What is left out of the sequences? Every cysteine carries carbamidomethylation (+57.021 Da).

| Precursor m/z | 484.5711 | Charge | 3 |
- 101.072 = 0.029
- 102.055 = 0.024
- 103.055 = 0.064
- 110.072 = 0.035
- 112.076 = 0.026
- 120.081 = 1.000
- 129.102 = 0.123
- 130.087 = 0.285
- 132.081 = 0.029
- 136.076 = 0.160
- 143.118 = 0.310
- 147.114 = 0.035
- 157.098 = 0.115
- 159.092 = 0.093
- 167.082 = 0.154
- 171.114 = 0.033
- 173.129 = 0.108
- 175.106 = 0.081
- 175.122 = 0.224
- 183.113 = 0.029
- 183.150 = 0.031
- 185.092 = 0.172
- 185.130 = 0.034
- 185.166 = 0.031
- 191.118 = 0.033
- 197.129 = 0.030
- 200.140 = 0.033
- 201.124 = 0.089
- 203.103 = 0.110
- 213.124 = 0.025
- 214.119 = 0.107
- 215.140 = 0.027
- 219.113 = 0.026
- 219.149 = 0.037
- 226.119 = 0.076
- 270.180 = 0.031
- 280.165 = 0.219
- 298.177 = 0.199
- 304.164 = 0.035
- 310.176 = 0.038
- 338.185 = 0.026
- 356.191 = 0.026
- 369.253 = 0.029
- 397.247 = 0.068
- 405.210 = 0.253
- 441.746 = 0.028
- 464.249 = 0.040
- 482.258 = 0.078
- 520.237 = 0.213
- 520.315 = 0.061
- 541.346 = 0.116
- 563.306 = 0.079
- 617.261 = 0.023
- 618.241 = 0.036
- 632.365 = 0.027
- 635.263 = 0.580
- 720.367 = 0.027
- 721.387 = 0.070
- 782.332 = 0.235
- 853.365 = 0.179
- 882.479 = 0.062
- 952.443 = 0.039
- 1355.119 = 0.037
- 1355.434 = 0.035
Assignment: TTPSIVAFN[+0.9840]DTER - 99%
Modified residues: deamidation on N9
Calculated mass: 1450.6940 Da
Precursor mass error: -1.7 ppm
Explained intensity: 65%
Bonds covered: 9 of 12
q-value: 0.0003
Precursor neutral mass: 1450.691 Da
Order not fixed by the main ion series: P3-I5
What each peak is: 120.081 (imm. F); 635.263 (y5+); 143.118 (int(VA-CO)); 405.210 (y3+); 782.332 (y6+); 175.122 (y1+); 280.165 (int(PSI-H2O)); 520.237 (y4+); 298.177 (int(PSI)); 853.365 (y7+); 185.092 (b2-H2O+); 203.103 (b2+); 173.129 (int(SI-CO)); 201.124 (int(SI)); 175.106 (a2+); 482.258 (b5-H2O+); 397.247 (int(PSIV)); 952.443 (y8+); 618.241 (y5-NH3+); 304.164 (y2+); 171.114 (int(VA)); 191.118 (int(AF-CO)); 183.113 (int(SI-H2O)); 219.113 (int(AF)); 102.055 (imm. E)

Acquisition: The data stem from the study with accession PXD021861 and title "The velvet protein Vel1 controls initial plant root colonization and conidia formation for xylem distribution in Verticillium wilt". Origin (species): Verticillium dahliae JR2. Experimental condition: strain: JR2; material: mycelium; medium: potato dextrose medium; time: 72 h growth; extract: GFP-Trap affinity pull-down. Digestion enzyme: trypsin. Run on Q Exactive HF. Peaks come from MaxQuant's processed lists, in which most multiply charged fragments are given as 1+.